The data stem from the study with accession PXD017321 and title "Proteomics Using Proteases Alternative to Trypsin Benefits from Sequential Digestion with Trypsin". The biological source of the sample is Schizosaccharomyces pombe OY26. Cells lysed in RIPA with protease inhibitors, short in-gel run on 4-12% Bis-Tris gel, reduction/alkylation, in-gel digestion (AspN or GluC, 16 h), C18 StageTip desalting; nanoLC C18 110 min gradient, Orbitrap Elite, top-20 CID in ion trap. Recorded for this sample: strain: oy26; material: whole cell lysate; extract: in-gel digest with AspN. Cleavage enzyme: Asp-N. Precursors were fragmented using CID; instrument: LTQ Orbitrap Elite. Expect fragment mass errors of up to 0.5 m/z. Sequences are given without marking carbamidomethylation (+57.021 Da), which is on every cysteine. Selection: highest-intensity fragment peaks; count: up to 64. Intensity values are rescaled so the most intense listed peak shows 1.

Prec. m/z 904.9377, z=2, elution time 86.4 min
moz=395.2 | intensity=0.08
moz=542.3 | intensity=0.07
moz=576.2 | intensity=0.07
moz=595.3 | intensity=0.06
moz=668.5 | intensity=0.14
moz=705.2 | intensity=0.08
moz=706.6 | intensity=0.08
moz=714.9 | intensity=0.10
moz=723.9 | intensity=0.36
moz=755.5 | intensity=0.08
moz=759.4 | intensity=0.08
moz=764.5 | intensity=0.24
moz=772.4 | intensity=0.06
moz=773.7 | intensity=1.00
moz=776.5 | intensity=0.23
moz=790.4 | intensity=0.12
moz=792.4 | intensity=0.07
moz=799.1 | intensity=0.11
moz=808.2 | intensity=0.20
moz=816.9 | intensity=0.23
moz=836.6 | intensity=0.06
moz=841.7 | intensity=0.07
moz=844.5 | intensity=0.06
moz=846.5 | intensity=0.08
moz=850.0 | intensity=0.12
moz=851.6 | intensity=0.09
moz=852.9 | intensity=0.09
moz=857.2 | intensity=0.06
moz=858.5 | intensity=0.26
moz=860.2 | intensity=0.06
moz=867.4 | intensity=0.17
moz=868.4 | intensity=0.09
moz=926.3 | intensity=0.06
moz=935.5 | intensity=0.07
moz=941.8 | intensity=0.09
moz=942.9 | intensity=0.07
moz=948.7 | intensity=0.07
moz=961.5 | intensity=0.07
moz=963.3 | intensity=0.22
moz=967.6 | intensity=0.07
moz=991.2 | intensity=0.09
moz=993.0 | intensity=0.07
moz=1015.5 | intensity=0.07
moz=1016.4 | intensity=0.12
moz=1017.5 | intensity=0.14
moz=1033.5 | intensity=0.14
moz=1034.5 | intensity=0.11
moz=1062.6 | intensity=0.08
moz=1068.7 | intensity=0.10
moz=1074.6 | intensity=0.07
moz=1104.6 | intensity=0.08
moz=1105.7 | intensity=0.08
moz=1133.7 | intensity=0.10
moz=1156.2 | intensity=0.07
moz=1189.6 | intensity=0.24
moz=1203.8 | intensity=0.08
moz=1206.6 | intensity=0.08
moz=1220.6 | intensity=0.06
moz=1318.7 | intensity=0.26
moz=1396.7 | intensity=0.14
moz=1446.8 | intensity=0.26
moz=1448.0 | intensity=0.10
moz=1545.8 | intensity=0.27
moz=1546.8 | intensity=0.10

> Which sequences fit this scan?
DPSIYESLQREQVSTG 99%

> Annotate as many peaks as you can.
395.2 b4-H2O, 576.2 b5, 595.3 b10^2, 705.2 b6, 723.9 b12^2, 755.5 y13^2, 759.4 y7-NH3, 773.7 b13^2, 776.5 y7, 792.4 b7, 799.1 y14^2, 816.9 b14^2, 867.4 b15^2, 1015.5 b9-H2O, 1017.5 y9, 1033.5 b9, 1034.5 b9+i, 1104.6 y10, 1189.6 b10, 1318.7 b11, 1396.7 y12, 1446.8 b12, 1545.8 b13, 1546.8 b13+i

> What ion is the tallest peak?
The identity of the m/z 773.7 peak is b13^2: the first 13 residues (DPSIYESLQREQV), charge 2+.